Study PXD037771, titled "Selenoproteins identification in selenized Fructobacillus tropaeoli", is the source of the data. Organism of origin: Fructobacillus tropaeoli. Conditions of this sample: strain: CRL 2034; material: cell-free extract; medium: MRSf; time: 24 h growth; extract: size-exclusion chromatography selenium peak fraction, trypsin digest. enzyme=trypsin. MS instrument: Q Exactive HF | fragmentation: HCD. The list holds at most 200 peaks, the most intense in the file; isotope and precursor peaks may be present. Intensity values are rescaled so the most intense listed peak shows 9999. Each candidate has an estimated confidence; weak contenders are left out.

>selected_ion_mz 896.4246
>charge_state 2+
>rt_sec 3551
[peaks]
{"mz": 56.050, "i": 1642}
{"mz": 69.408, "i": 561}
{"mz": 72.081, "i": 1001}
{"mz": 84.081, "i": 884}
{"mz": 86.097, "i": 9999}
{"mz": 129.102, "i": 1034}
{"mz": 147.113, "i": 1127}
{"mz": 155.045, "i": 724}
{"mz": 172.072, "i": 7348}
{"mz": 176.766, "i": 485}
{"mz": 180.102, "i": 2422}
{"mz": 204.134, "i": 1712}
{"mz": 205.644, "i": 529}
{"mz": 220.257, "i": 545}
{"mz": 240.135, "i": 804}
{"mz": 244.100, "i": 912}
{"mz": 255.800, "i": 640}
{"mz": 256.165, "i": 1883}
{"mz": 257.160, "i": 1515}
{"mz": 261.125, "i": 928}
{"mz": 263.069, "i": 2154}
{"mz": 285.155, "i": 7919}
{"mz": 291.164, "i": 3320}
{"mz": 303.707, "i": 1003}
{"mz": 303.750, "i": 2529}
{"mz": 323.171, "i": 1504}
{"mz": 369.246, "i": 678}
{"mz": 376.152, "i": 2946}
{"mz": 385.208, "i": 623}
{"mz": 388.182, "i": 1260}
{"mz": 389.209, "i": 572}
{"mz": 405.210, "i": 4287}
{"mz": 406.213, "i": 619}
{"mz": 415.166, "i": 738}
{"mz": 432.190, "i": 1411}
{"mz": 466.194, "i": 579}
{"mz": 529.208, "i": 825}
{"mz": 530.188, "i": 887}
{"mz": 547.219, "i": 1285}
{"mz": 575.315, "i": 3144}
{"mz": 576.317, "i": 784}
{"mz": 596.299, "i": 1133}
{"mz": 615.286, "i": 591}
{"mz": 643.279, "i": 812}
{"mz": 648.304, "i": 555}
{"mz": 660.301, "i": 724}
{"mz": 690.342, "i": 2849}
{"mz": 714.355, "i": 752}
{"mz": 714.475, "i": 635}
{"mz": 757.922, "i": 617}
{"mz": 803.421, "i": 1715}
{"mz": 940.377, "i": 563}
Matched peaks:
m/z 72.08: V immonium
m/z 84.08: K-NH3 immonium
m/z 86.10: L/I immonium
m/z 129.10: y1-H2O
m/z 147.11: y1
m/z 155.05: b2-NH3
m/z 172.07: b2
m/z 204.13: y2
m/z 257.16: a3
m/z 261.13: internal LM(+15.99)
m/z 263.07: internal M(+15.99)D
m/z 285.16: b3
m/z 291.16: y3
m/z 376.15: internal LM(+15.99)D
m/z 385.21: internal VIDG
m/z 388.18: y4-NH3
m/z 405.21: y4
m/z 406.21: y4 13C
m/z 415.17: b4-NH3
m/z 432.19: b4
m/z 529.21: b5-H2O
m/z 530.19: b5-NH3
m/z 547.22: b5
m/z 575.32: y6
m/z 576.32: y6 13C
m/z 596.30: b6-CH4SO
m/z 643.28: b6-NH3
m/z 660.30: b6
m/z 690.34: y7
m/z 803.42: y8
Sequence: GNLM(+15.99)DIDDVIDGLNSGK
Estimated confidence: secure, 99%
Lower-ranked matches: nothing close
Mods: oxidation on M4; Bond coverage: 12 of 16; Observed mass: 1790.835 Da; Residues the ladder does not order: G1-N2, D7-V9, G12-L13